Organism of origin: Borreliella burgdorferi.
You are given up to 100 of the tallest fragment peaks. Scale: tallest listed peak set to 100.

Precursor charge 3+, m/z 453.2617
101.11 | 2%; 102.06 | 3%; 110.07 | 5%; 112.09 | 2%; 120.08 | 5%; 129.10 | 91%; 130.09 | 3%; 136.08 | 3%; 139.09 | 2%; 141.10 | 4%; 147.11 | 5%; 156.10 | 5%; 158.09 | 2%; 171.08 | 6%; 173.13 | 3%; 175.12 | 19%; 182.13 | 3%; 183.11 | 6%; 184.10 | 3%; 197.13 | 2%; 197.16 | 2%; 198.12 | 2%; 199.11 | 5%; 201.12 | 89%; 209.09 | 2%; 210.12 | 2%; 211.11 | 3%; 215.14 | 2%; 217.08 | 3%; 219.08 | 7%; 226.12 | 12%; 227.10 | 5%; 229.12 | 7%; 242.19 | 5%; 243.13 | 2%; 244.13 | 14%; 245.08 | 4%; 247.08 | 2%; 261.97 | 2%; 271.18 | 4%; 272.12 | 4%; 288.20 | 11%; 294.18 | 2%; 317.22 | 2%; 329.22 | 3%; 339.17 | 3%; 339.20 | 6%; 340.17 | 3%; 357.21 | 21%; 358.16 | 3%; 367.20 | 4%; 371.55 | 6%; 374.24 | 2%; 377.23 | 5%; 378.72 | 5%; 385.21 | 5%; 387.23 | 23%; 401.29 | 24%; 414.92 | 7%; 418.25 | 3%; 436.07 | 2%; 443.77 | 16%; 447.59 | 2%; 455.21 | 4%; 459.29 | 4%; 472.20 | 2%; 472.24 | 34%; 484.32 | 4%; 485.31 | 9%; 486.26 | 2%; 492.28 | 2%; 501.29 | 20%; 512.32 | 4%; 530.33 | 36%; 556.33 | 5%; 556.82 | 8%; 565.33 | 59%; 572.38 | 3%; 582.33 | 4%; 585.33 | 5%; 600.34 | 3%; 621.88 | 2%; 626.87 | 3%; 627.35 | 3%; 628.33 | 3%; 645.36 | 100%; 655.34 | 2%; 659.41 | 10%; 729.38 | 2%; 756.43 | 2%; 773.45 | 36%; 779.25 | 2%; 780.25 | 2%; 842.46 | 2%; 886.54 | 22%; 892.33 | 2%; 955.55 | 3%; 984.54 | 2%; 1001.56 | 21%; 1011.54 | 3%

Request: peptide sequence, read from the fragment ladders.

For precursor m/z 453.2617 and charge 3+: neutral mass 1356.763 Da.

y series read C-terminus first; origin at water plus a proton (19.018):
y1 175.12: +156.10 = R
y2 288.20: +113.08 = L/I
y3 401.29: +113.09 = L/I
y4 530.33: +129.04 = E
y5 645.36: +115.03 = maybe D
y6 773.45: +128.09 = K
y7 886.54: +113.09 = L/I
y8 1001.56: +115.02 = D
Whole peptide (MH+) minus the last y ion: 356.21 = an open gap

b fragments, read from the N-terminus, starting with one proton (1.007):
b2 229.12: +228.11 = a gap that may be D + L/I, or E + V, or M + P (this step gives no order)
b3 357.21: +128.09 = K
b4 472.24: +115.03 = D
b5 585.33: +113.09 = L/I

The steps fix <228.11>KDLK<115.03>ELLR, where a mass stands for residues that they leave open. Any L could be I.

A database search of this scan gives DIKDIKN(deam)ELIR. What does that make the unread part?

228.11 Da is DI, whose residues add up to 228.111.
115.03 Da is N(deam), whose residues add up to 115.027.
Calculated mass 1356.761 Da; observed 1356.763 Da.

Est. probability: 0.99
Fragment assignments:
101.11  K immonium
102.06  E immonium
112.09  R-17 immonium
158.09  y1-17
175.12  y1
201.12  a2
211.11  b2-18
215.14  EL-28 internal
217.08  N(deam)E-28 internal
229.12  b2
242.19  IK internal
243.13  EL internal
244.13  KD internal
245.08  N(deam)E internal
271.18  y2-17
288.20  y2
329.22  a3
339.20  b3-18
357.21  b3
358.16  N(deam)EL internal
377.23  y9^3
378.72  y6-17^2
387.23  y6^2
401.29  y3
414.92  y10^3
443.77  y7^2
447.59  prec-17^3
455.21  b4-17
472.24  b4
485.31  KDIK internal
486.26  IKN(deam)E internal
492.28  y8-18^2
501.29  y8^2
512.32  y4-18
530.33  y4
556.33  y9-18^2
556.82  y9-17^2
565.33  y9^2
585.33  b5
621.88  y10^2
627.35  y5-18
628.33  y5-17
645.36  y5
756.43  y6-17
773.45  y6
886.54  y7
984.54  y8-17
1001.56  y8